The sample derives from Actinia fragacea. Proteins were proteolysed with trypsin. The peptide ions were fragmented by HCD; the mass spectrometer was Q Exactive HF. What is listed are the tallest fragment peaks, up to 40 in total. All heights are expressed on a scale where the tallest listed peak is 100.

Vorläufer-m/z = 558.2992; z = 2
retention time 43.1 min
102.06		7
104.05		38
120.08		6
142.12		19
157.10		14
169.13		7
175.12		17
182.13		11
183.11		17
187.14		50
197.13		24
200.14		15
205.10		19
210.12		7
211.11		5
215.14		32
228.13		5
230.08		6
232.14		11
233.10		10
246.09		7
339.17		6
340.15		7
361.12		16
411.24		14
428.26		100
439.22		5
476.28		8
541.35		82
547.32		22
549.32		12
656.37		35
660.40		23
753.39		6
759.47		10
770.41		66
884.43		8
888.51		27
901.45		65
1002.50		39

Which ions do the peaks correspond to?
175.12 is y1, 232.14 is y2, 428.26 is y4, 541.35 is y5, 656.37 is y6, 770.41 is y7, 901.45 is y8, 1002.50 is y9, 215.14 is b2, 411.24 is y4-17, 753.39 is y7-17, 884.43 is y8-17, 197.13 is b2-18, 187.14 is a2, 157.10 is internal VG, 205.10 is internal TM-28, 230.08 is internal ND, 233.10 is internal TM, 246.09 is internal MN, 361.12 is internal MND, 104.05 is M immonium

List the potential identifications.
1. ITMNDLPVGR [very high, 99%]

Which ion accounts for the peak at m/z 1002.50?
Ion: y9. m/z: 1002.50. Corresponds to the last 9 residues (TMNDLPVGR), charge 1+.